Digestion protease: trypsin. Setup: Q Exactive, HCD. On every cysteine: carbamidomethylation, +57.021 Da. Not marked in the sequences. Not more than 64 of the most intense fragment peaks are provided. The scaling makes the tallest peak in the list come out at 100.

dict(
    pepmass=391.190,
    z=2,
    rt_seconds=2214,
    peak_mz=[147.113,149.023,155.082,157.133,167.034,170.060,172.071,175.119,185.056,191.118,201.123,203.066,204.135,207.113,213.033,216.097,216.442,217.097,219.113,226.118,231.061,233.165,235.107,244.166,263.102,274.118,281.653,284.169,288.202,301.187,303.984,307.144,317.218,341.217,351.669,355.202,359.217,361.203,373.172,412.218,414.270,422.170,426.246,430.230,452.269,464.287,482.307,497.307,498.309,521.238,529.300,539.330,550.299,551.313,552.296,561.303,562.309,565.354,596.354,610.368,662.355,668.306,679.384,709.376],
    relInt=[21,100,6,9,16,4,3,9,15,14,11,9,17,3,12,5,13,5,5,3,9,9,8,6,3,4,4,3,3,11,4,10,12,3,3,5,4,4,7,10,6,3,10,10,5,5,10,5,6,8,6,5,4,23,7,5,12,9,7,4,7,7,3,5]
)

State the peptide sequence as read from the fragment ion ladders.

The uncharged mass of the precursor at m/z 391.190 (2+) is 780.365 Da.

Stepping through the y ions from the C-terminus, beginning from water plus a proton (19.018):
y1 147.113: +128.095 = K
y2 204.135: +57.022 = G
y3 317.218: +113.083 = L/I
y4 464.287: +147.069 = F
y5 551.313: +87.026 = S
Between the last y ion and the whole peptide (MH+): 230.06 = tentatively D + D

Together the steps give {230.06}SFLGK, with each open stretch written as its mass. Read L as L or I.

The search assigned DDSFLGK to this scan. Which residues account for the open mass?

DD accounts for the 230.06 gap (calc. 230.054).
Whole peptide: calculated 780.365 Da, measured 780.365.

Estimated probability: 0.98
Identified fragments:
- y1, 147.113
- y2, 204.135
- y3, 317.218
- y4, 464.287
- y5, 551.313
- b2, 231.061
- a2, 203.066